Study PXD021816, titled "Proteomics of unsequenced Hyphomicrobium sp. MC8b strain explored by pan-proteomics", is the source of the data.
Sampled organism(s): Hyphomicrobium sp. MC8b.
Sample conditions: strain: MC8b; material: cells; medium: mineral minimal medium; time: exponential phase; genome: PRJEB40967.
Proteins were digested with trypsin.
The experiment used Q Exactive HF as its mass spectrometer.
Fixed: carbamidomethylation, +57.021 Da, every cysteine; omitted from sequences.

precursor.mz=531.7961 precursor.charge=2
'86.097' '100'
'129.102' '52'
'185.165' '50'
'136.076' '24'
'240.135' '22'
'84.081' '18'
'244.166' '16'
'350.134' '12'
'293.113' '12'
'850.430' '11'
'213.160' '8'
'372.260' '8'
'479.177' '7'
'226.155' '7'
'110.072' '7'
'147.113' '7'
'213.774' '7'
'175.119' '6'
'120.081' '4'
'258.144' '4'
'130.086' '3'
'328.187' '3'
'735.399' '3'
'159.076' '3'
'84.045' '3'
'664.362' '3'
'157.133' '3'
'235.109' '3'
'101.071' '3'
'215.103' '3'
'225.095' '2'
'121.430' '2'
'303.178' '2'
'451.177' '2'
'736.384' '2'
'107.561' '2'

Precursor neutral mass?
Computed: 1061.578 Da. Method: (m/z − 1.00728) × 2.

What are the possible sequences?
IVDAYEKPK
Confidence: 99%

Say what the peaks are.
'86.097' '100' immonium L/I
'129.102' '52' y1-18
'185.165' '50' a2
'136.076' '24' immonium Y
'240.135' '22' internal EK-18
'84.081' '18' immonium K-17
'244.166' '16' y2
'350.134' '12' internal DAY
'293.113' '12' internal YE
'850.430' '11' y7
'213.160' '8' b2
'372.260' '8' y3
'479.177' '7' internal DAYE
'226.155' '7' y2-18
'110.072' '7' none
'147.113' '7' y1
'213.774' '7' none
'175.119' '6' none
'120.081' '4' none
'258.144' '4' internal EK
'130.086' '3' y1-17
'328.187' '3' b3
'735.399' '3' y6
'159.076' '3' none
'84.045' '3' immonium E-18
'664.362' '3' y5
'157.133' '3' none
'235.109' '3' internal AY
'101.071' '3' none
'215.103' '3' internal VD
'225.095' '2' none
'121.430' '2' none
'303.178' '2' none
'451.177' '2' none
'736.384' '2' none
'107.561' '2' none